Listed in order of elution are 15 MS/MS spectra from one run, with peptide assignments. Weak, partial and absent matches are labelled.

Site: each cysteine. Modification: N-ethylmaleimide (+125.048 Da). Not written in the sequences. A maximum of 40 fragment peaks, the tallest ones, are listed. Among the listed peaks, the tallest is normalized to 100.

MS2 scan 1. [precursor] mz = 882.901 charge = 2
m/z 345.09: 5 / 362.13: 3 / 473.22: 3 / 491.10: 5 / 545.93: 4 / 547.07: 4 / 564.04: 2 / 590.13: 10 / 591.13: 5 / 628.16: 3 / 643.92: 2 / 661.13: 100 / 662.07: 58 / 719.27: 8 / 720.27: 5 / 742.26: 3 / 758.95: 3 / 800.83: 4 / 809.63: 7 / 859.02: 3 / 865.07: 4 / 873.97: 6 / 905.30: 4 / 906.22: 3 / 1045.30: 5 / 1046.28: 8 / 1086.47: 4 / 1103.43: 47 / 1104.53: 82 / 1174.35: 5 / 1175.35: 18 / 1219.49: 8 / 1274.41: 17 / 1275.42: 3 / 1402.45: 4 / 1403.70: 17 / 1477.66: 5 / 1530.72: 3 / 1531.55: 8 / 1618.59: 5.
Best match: MREEDPTWEVEQSK selected as M+1
ID confidence: confident, 99%
Molecular formula: C74H114N20O28S
Matched intensity: 43%
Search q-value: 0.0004
Precursor neutral mass: 1763.787 Da (M+1 peak)
Fragment assignments: 661.13 b(5) | 1103.43 y(9) | 590.13 y(5) | 719.27 y(6) | 1174.35 b(9) | 491.10 y(4) | 1045.30 b(8) | 345.09 y(3)-NH3 | 591.13 y(5) iso1 | 905.30 y(7) | 1402.45 b(11) | 1086.47 y(9)-NH3 | 1530.72 b(12) | 473.22 y(4)-H2O | 362.13 y(3) | 906.22 y(7) iso1

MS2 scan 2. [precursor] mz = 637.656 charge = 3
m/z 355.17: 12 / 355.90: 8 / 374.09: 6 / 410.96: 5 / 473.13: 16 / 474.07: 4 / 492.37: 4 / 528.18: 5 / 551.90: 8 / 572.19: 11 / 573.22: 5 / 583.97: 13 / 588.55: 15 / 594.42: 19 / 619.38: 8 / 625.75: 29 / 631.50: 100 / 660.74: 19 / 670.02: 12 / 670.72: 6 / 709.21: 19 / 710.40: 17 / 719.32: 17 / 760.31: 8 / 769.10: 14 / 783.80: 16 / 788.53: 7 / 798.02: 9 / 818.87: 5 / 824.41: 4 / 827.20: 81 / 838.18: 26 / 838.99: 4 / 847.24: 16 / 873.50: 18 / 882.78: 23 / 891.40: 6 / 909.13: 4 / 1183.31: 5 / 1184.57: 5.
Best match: EQSGGREWAAEHVVGVAK selected as M+1
ID confidence: confident, 99%
Molecular formula: C82H128N26O27
Matched intensity: 72%
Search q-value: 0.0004
Precursor neutral mass: 1909.946 Da (M+1 peak)
Fragment assignments: 631.50 parent-H2O+++ | 827.20 y(16)++ | 838.18 y(8) | 709.21 y(7) | 594.42 y(17)+++ | 660.74 b(12)-H2O++ | 873.50 b(17)-H2O++ | 719.32 b(13)++ | 847.24 b(16)++ | 473.13 y(5) | 783.80 y(15)++ | 769.10 b(14)++ | 583.97 y(11)++ | 355.17 y(7)++ | 670.02 b(12)++ | 572.19 y(6) | 551.90 y(16)+++ | 374.09 y(4) | 1183.31 b(11)-H2O | 474.07 y(5) iso1 | 838.99 y(8) iso1

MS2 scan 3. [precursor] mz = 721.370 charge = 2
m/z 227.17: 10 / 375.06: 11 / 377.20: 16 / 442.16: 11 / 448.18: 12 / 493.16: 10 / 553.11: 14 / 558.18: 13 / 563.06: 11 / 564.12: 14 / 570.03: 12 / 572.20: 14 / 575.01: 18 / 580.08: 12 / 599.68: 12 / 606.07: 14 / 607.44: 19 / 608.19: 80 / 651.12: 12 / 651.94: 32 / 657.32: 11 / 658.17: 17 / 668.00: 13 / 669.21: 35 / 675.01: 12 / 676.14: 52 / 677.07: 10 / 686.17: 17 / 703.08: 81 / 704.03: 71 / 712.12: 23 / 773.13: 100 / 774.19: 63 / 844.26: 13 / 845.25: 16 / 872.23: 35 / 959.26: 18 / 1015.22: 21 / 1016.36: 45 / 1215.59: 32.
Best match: IIAQGNAPLDDEGK selected as M+1
ID confidence: tentative, 55%
Alternative assignments: IIAQGN(+0.98)APLDDEGK (tentative, 45%)
The 1 Da shift has two readings: isotope or deamidation.
Precursor neutral mass: 1440.725 Da (M+1 peak)
Fragment assignments, assuming the first: 773.13 y(7) | 608.19 y(12)++ | 774.19 y(7) iso1 | 676.14 y(6) | 1015.22 y(10) | 658.17 y(6)-H2O | 572.20 y(11)++ | 668.00 b(7) | 844.26 y(8) | 448.18 y(4) | 651.12 b(7)-NH3 | 580.08 b(6)-NH3 | 563.06 y(5) | 227.17 b(2) | 677.07 y(6) iso1

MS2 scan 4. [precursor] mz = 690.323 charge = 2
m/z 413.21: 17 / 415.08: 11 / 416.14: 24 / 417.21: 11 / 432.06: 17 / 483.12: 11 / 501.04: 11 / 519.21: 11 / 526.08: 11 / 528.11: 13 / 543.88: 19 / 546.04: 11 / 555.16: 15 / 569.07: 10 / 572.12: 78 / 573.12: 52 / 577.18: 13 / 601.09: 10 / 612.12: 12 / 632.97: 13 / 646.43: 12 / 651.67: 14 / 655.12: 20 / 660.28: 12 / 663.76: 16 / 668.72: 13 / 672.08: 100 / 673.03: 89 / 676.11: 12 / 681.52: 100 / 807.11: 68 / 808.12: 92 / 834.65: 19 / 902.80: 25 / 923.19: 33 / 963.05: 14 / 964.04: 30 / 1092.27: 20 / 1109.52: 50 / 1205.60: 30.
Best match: NRWDMMEQLR selected as M+1
ID confidence: leaning, 70%
Alternative assignments: NRWDMMEQ(+0.98)LR (doubtful, 30%)
The 1 Da shift has two readings: isotope or deamidation.
Precursor neutral mass: 1378.631 Da (M+1 peak)
Fragment assignments, assuming the first: 681.52 parent-NH3++ | 572.12 b(4) | 807.11 y(6) | 416.14 y(3) | 555.16 b(4)-NH3 | 632.97 y(9)++ | 528.11 y(4)-NH3 | 676.11 y(5)

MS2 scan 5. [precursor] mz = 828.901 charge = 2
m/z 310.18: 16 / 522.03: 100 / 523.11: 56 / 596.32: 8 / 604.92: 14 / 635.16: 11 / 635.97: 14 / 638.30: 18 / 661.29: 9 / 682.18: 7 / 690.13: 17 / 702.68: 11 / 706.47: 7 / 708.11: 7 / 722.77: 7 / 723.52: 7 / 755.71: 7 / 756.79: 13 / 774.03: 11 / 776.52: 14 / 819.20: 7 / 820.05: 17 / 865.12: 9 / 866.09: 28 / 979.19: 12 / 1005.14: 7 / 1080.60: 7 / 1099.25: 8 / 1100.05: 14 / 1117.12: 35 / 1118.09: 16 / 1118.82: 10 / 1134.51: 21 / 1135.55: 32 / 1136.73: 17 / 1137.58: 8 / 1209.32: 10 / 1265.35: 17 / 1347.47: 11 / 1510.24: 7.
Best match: YNNQGTITEIPDYK selected as M+1
ID confidence: fairly confident, 85%
Molecular formula: C73H110N18O26
Matched intensity: 29%
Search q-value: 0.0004
Precursor neutral mass: 1655.787 Da (M+1 peak)
Fragment assignments: 522.03 y(4) | 1134.51 b(10) | 690.13 y(12)++ | 310.18 y(2) | 635.16 y(5) | 661.29 b(6)-NH3 | 865.12 y(7) | 819.20 parent-H2O++

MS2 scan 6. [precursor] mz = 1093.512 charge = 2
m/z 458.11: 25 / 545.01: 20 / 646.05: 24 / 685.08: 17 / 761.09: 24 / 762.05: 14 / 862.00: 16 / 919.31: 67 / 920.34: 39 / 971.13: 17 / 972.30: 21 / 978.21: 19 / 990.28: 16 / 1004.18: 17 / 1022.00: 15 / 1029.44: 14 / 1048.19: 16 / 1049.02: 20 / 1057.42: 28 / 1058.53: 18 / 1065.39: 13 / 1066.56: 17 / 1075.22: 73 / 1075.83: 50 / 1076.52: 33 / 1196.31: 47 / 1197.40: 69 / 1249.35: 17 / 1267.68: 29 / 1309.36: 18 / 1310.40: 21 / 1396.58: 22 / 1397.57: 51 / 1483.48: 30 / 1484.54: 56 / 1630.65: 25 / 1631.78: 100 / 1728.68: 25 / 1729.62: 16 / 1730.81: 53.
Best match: GGNQVVFSSIN(+0.98)YGTDTSPEGR
ID confidence: leaning, 80%
Alternative assignments: GGNQVVFSSINYGTDTSPEGR selected as M+1 (doubtful, 5%)
The 1 Da shift has two readings: isotope or deamidation.
Precursor neutral mass: 2185.009 Da
Fragment assignments, assuming the first: 1631.78 y(15) | 1197.40 y(11) | 919.31 y(9) | 1484.54 y(14) | 1730.81 y(16) | 1397.57 y(13) | 920.34 y(9) iso1 | 1267.68 b(12) | 1728.68 b(17) | 458.11 y(4) | 646.05 y(6) | 761.09 y(7) | 1310.40 y(12) | 972.30 b(10)-NH3 | 545.01 y(5) | 685.08 b(7)-NH3 | 1249.35 b(12)-H2O | 862.00 y(8) | 1729.62 b(17) iso1 | 762.05 y(7) iso1 | 1065.39 y(10)-NH3 or y(20)++

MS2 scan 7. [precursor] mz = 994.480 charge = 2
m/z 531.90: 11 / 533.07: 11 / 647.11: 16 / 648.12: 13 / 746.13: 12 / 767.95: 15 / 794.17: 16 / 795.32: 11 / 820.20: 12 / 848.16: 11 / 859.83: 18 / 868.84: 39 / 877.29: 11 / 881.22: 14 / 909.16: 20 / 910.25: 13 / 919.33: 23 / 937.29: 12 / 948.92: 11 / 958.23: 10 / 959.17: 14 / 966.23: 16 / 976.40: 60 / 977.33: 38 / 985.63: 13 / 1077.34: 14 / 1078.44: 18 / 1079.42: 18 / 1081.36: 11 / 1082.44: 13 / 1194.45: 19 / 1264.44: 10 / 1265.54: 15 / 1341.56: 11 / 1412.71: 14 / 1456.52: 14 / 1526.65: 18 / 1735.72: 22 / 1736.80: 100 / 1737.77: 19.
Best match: NHPINFADAMEVGTLSNR selected as M+2
ID confidence: tentative, 40%
Alternative assignments: NHPIN(+0.98)FADAMEVGTLSNR selected as M+1 (doubtful, 10%); NHPINFADAMEVGTLSN(+0.98)R selected as M+1 (doubtful, 5%)
The 1 Da shift has two readings: isotope or deamidation.
Precursor neutral mass: 1986.945 Da (M+2 peak)
Fragment assignments, assuming the first: 909.16 b(8) | 794.17 b(7) | 647.11 y(6) | 881.22 a(8) | 1077.34 y(10) | 910.25 b(8) iso1 | 746.13 y(7)

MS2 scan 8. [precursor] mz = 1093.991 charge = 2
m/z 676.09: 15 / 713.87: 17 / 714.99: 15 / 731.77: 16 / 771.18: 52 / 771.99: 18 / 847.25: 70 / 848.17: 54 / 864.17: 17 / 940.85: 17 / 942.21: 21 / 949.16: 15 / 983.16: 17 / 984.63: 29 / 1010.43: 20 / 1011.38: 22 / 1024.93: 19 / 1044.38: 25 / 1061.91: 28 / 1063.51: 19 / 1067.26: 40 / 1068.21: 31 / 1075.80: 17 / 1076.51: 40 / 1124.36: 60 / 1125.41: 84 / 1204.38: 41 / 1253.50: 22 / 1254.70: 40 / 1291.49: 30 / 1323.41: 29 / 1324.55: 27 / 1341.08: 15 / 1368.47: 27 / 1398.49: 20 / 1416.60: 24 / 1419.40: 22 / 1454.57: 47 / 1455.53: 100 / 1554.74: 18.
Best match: SMACDVSNEGGYGNTTTLLK selected as M+1
ID confidence: fairly confident, 85%
Molecular formula: C90H144N24O35S2
Matched intensity: 28%
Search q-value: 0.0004
Precursor neutral mass: 2185.967 Da (M+1 peak)
Fragment assignments: 847.25 y(8) | 1124.36 y(11) | 1454.57 y(14) | 1067.26 y(10) | 1068.21 y(10) iso1 | 984.63 y(18)++ | 1253.50 y(12) | 1010.43 y(9) | 713.87 b(6)-H2O | 676.09 y(6)

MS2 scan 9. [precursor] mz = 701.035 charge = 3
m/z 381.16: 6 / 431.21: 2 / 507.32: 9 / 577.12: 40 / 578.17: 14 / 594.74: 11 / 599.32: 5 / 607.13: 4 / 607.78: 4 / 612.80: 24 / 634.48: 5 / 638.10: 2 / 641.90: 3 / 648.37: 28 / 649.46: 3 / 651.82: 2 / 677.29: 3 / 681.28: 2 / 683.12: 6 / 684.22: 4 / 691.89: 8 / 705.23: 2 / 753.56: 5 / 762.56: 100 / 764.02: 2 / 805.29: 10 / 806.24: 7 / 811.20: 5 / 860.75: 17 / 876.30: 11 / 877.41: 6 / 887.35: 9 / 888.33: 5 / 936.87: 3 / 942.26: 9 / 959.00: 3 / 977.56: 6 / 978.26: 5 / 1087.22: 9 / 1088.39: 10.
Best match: RGGIAGFIDAEHALDPVYAK selected as M+1
ID confidence: confident, 99%
Molecular formula: C95H146N26O28
Matched intensity: 75%
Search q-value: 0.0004
Precursor neutral mass: 2100.083 Da (M+1 peak)
Fragment assignments: 762.56 b(15)++ | 577.12 y(5) | 648.37 b(13)++ | 612.80 b(12)++ | 860.75 b(17)++ | 578.17 y(5) iso1 | 876.30 y(8) | 805.29 y(7) | 887.35 b(9) | 507.32 y(9)++ | 942.26 b(18)++ | 1087.22 b(11) | 877.41 y(8) iso1 | 381.16 y(3) | 977.56 b(19)++ | 888.33 b(9) iso1 | 607.13 y(11)++

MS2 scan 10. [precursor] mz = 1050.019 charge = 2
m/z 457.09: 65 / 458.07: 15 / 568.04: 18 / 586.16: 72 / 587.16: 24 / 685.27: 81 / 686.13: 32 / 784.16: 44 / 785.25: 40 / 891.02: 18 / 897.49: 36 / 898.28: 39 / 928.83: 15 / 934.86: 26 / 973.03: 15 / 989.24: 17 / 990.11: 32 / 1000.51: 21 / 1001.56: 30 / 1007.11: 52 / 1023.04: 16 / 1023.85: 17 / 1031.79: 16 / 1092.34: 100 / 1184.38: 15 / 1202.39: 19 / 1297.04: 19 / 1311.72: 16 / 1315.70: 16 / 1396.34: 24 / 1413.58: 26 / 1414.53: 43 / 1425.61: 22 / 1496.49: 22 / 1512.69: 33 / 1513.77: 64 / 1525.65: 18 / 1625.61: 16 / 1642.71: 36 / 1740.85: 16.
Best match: VMQSCNN(+0.98)ADILVVEPNVK
ID confidence: fairly confident, 85%
Alternative assignments: VMQSCN(+0.98)NADILVVEPNVK (doubtful, 5%)
Molecular formula: C89H147N23O31S2
Matched intensity: 58%
Precursor neutral mass: 2098.023 Da
Fragment assignments, assuming the first: 685.27 y(6) | 586.16 y(5) | 457.09 y(4) | 1513.77 b(13) | 784.16 y(7) | 1414.53 b(12) | 1642.71 b(14) | 897.49 y(8) | 686.13 y(6) iso1 | 934.86 y(16)++ | 587.16 y(5) iso1 | 1396.34 b(12)-H2O | 1496.49 b(13)-NH3 | 1425.61 y(13) | 1000.51 y(17)++ | 1202.39 b(10) | 1740.85 y(15) | 1311.72 y(12) | 1315.70 b(11) | 1625.61 b(14)-NH3 | 1184.38 b(10)-H2O | 458.07 y(4) iso1

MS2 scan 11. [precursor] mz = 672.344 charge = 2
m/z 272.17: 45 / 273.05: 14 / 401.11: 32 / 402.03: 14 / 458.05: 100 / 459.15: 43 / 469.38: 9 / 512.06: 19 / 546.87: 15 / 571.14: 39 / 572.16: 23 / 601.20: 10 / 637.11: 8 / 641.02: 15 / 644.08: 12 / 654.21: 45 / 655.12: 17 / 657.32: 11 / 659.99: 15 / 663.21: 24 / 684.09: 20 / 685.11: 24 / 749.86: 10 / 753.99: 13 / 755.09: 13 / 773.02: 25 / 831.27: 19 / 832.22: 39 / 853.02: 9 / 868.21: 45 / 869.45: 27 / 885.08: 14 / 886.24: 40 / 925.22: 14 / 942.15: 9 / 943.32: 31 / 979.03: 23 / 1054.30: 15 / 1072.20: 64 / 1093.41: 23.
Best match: SYNFFLLGEPR selected as M+1
ID confidence: fairly confident, 95%
Molecular formula: C64H91N15O17
Matched intensity: 40%
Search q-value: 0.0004
Precursor neutral mass: 1342.673 Da (M+1 peak)
Fragment assignments: 458.05 y(4) | 272.17 y(2) | 459.15 y(4) iso1 | 571.14 y(5) | 401.11 y(3) | 684.09 y(6) | 831.27 y(7) | 512.06 b(4) | 1054.30 b(9)-NH3 | 641.02 b(5)-H2O | 546.87 y(9)++ | 925.22 b(8)-NH3 | 755.09 b(6)-NH3 | 942.15 b(8)

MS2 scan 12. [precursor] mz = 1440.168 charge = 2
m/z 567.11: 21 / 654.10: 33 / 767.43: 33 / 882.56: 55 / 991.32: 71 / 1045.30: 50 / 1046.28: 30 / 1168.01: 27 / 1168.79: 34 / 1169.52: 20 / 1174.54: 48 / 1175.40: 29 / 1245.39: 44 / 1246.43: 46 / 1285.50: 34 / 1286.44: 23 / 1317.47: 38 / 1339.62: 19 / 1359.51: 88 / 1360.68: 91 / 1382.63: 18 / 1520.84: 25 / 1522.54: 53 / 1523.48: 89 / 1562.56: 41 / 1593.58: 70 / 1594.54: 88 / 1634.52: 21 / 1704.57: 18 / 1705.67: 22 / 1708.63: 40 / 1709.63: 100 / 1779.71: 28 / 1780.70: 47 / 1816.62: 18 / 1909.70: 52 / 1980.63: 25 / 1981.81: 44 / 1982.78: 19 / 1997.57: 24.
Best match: AEGLIQTQEEADAYNAEYDLSYISGK selected as M+1
ID confidence: fairly confident, 85%
Alternative assignments: AEGLIQTQEEADAYN(+0.98)AEYDLSYISGK (doubtful, 5%)
The 1 Da shift has two readings: isotope or deamidation.
Molecular formula: C125H188N30O48
Matched intensity: 50%
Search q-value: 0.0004
Precursor neutral mass: 2878.321 Da (M+1 peak)
Fragment assignments, assuming the first: 1360.68 y(12) iso1 | 1359.51 y(12) | 1593.58 y(14) | 882.56 y(8) | 1522.54 y(13) | 1045.30 y(9) | 1174.54 y(10) | 1245.39 y(11) | 1708.63 y(15) | 1285.50 b(12) | 767.43 y(7) | 654.10 y(6) | 1046.28 y(9) iso1 | 1175.40 y(10) iso1 | 1779.71 y(16) | 1286.44 b(12) iso1 | 1705.67 b(16) iso1 | 567.11 y(5) | 1339.62 y(24)++ or b(13)-NH3 | 1704.57 b(16) | 1816.62 b(17)-NH3

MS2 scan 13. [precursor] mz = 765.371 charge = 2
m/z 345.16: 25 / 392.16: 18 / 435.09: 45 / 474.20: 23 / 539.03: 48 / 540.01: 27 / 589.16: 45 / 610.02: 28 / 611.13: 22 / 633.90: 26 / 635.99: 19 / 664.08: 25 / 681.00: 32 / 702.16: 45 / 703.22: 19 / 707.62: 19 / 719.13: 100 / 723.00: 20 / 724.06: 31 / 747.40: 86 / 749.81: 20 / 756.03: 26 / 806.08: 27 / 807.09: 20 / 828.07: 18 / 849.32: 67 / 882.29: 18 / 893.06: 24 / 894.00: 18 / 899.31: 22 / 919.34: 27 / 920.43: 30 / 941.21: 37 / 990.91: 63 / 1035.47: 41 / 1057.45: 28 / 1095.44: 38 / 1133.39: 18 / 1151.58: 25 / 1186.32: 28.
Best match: DEVEYGIIAFMNK selected as M+1
ID confidence: fairly confident, 95%
Molecular formula: C69H105N15O22S
Matched intensity: 16%
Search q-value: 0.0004
Precursor neutral mass: 1528.727 Da (M+1 peak)
Fragment assignments: 539.03 y(4) | 610.02 y(5) | 919.34 b(8) | 806.08 b(7) | 893.06 y(8) | 723.00 y(6) | 635.99 b(5) | 392.16 y(3)

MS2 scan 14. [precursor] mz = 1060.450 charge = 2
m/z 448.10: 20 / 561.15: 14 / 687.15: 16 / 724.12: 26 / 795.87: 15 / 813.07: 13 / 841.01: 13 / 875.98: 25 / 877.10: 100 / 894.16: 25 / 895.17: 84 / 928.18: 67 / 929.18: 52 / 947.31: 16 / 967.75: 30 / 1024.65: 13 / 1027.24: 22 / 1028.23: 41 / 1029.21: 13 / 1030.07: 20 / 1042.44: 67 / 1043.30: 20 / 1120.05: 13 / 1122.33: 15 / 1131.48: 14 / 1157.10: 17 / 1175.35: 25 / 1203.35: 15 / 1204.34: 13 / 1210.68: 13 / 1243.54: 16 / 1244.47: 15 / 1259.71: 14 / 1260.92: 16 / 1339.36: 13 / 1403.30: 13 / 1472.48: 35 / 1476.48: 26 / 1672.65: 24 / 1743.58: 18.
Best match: ANFEGECSEVGM(+15.99)YLAMAR selected as M+1
ID confidence: fairly confident, 85%
Alternative assignments: AN(+0.98)FEGECSEVGM(+15.99)YLAMAR (doubtful, 10%)
The 1 Da shift has two readings: isotope or deamidation.
Molecular formula: C89H135N23O31S3
Matched intensity: 24%
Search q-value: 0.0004
Precursor neutral mass: 2118.885 Da (M+1 peak)
Fragment assignments, assuming the first: 928.18 y(8) | 724.12 y(6) | 875.98 b(7) | 894.16 y(15)++ | 1027.24 y(9) | 448.10 y(4) | 1243.54 y(11) | 1244.47 y(11) iso1 | 561.15 y(5) | 1024.65 y(17)++

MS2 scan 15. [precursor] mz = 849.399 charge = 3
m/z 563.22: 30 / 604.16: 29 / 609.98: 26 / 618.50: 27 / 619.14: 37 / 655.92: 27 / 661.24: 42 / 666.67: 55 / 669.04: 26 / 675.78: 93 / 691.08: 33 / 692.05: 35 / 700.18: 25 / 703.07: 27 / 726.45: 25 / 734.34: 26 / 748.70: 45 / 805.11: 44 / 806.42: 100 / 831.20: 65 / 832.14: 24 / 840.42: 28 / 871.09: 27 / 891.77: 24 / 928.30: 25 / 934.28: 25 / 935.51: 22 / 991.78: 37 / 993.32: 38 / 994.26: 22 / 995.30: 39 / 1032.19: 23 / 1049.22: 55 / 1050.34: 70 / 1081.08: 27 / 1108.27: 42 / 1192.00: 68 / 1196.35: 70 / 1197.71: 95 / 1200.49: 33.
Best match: FMHFINGFNQLFDENSNETIK selected as M+1
ID confidence: confident, 98%
Molecular formula: C115H165N29O35S
Matched intensity: 39%
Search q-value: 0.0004
Precursor neutral mass: 2545.175 Da (M+1 peak)
Fragment assignments: 806.42 b(13)++ | 1196.35 y(10) | 1049.22 y(9) | 748.70 b(12)++ | 805.11 y(7) | 1108.27 b(9) | 991.78 y(17)++ | 619.14 b(10)++ | 1200.49 b(20)++ | 691.08 y(6) | 604.16 y(5) | 871.09 b(14)++ | 934.28 y(8) | 928.30 b(15)++ | 1032.19 y(9)-NH3

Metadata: Digestion of the proteins employed trypsin. Instrument used: Orbitrap Fusion Lumos. Fragmentation used: CID. Low-resolution MS/MS; allow 0.5 m/z on fragment masses.